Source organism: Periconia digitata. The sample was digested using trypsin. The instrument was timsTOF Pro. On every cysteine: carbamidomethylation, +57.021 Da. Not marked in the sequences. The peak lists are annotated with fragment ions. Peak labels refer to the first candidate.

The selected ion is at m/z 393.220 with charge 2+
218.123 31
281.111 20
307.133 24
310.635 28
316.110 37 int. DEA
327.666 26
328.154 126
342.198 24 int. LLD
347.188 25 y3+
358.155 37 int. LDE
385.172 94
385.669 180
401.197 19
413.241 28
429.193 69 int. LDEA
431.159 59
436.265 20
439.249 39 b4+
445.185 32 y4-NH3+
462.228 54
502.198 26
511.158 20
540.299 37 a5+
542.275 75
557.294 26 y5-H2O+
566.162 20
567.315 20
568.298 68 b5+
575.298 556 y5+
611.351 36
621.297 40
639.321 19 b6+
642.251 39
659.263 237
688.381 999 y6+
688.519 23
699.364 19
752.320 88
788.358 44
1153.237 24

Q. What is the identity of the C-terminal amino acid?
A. It is lysine (K).

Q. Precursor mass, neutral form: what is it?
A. First m/z − 1.00728, then × 2: 784.425 Da.

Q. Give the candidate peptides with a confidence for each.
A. PLLDEAK
Estimated probability: 0.98
Could also be: nothing close